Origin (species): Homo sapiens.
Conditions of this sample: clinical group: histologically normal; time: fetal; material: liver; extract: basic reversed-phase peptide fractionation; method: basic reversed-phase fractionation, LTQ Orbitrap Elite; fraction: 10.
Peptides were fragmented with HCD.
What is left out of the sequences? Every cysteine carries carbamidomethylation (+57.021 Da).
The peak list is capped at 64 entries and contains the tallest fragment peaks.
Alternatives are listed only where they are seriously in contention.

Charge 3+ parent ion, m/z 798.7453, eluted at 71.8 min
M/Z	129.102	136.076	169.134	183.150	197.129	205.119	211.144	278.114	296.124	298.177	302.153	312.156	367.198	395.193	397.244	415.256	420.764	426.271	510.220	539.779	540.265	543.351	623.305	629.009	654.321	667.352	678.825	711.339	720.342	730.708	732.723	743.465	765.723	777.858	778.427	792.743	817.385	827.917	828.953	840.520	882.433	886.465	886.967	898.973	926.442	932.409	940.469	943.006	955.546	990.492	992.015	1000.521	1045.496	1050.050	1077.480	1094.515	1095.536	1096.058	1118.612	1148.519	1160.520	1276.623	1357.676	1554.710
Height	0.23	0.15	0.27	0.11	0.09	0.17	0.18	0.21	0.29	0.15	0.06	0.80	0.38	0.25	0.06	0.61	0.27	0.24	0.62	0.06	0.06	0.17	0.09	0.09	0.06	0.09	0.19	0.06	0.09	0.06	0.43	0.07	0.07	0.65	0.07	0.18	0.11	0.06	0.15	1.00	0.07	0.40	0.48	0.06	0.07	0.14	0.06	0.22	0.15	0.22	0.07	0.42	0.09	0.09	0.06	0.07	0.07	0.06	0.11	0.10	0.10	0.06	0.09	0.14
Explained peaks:
136.076 imm(Y)
169.134 PV-CO internal
183.150 PL-CO internal
197.129 PV internal
205.119 y2
211.144 PL internal
278.114 b3-H2O
296.124 b3
298.177 PSL internal
312.156 PVD internal
367.198 a4
395.193 b4
397.244 y4-H2O
415.256 y4
420.764 y8++
426.271 PSLK internal
510.220 b5
540.265 PVDID internal
543.351 y5
623.305 b6
711.339 b13-H2O++
720.342 b13++
732.723 y20+++
743.465 y7
777.858 b14++
778.427 y14++
792.743 precursor-H2O+++
817.385 b15-H2O++
828.953 y15++
840.520 y8
886.465 y16++
886.967 y16++ isotope
926.442 b17++
943.006 y17++
955.546 y9
990.492 b18++
992.015 y18-NH3++
1000.521 y18++
1050.050 y19++
1077.480 b10
1118.612 y10
1148.519 b11
1276.623 b12
1554.710 b14
Peptide matches:
#1 (pyro)-QSPVDIDTHTAKYDPSLKPLSV, probability 0.99
Calculated monoisotopic mass: 2393.2115 Da | Precursor error: +1.1 ppm | Intensity explained: 86% | From protein: Carbonic anhydrase 2 (CA2, P00918) | Order not shown by the fragments: Q1-S2, H9-T10, S16-L17, P19-L20, S21-V22